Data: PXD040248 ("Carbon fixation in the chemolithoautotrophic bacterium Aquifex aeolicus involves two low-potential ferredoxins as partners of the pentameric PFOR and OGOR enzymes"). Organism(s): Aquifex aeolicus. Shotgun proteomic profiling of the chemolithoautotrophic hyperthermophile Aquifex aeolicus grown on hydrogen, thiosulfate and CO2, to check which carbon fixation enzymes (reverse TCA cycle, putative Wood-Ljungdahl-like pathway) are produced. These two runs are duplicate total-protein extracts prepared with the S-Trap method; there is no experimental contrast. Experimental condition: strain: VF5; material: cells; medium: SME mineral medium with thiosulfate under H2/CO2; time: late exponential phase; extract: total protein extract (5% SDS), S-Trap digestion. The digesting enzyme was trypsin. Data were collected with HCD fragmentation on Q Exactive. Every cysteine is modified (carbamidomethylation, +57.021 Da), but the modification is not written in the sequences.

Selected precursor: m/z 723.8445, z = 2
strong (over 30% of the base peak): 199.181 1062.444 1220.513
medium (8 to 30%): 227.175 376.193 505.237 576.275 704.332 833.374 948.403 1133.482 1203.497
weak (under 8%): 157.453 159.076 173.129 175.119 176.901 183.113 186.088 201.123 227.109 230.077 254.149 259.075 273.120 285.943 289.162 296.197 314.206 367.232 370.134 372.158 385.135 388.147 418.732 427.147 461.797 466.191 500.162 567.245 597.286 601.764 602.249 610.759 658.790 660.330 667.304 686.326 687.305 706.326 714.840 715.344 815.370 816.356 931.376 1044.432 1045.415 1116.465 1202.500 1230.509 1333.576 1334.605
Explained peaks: [(159.08, "internal SA"), (173.13, "internal LS-CO"), (175.12, "y1"), (183.11, "internal LS-H2O"), (186.09, "internal AN"), (199.18, "a2"), (201.12, "internal LS"), (227.18, "b2"), (230.08, "internal ND"), (273.12, "internal SAN"), (289.16, "y2"), (296.20, "b3-H2O"), (314.21, "b3"), (367.23, "b4-H2O"), (376.19, "y3"), (388.15, "internal SAND"), (466.19, "y8-NH3²⁺"), (505.24, "y4"), (567.25, "y10²⁺"), (576.28, "y5"), (597.29, "b6-NH3"), (602.25, "y11-NH3²⁺"), (610.76, "y11²⁺"), (658.79, "y12-NH3²⁺"), (667.30, "y12²⁺"), (686.33, "y6-H2O"), (687.31, "y6-NH3"), (704.33, "y6"), (714.84, "parent-H2O²⁺"), (715.34, "parent-H2O²⁺ M+1"), (815.37, "y7-H2O"), (816.36, "y7-NH3"), (833.37, "y7"), (931.38, "y8-NH3"), (948.40, "y8"), (1044.43, "y9-H2O"), (1045.42, "y9-NH3"), (1062.44, "y9"), (1133.48, "y10"), (1202.50, "y11-H2O"), (1203.50, "y11-NH3"), (1220.51, "y11")]
Candidate: ILSANDEQAESNR, firm
Molecular formula: C57H95N19O25
Theoretical neutral mass: 1445.6746 Da
Error: -0.1 ppm
Matched intensity: 92%
Bond coverage: 12 of 12
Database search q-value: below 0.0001
Organism: Aquifex aeolicus
Measured neutral mass: 1445.674 Da
Order not fixed by the main ion series: none